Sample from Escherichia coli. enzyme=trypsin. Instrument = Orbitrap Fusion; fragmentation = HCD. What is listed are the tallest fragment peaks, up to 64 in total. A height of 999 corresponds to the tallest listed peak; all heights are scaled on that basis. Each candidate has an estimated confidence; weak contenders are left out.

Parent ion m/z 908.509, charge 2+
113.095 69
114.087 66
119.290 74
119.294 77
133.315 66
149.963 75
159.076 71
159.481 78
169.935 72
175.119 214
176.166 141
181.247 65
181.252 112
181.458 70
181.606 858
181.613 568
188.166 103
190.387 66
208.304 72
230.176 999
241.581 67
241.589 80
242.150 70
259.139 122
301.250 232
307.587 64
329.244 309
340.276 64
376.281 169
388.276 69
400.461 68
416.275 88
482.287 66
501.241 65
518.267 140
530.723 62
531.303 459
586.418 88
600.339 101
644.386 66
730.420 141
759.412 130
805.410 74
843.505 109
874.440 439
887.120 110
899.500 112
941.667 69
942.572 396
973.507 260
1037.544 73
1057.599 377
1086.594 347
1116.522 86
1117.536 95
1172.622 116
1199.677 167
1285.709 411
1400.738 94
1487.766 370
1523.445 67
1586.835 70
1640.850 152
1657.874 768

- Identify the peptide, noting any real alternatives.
  - [TMT6plex]-VSDIDDVILVGGQTR | 0.99

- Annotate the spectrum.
  y1	175.119
y5	518.267
y7	730.420
y8	843.505
y9	942.572
y10	1057.599
y11	1172.622
y12	1285.709
y13	1400.738
y14	1487.766
b1	329.244
b2	416.275
b3	531.303
b4	644.386
b5	759.412
b6	874.440
b7	973.507
b8	1086.594
b9	1199.677
y2-NH3	259.139
y5-NH3	501.241
a1	301.250
a2	388.276
precursor-H2O++	899.500

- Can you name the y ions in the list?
  y1, y5, y7, y8, y9, y10, y11, y12, y13 and y14.

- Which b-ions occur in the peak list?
  b1, b2, b3, b4, b5, b6, b7, b8 and b9.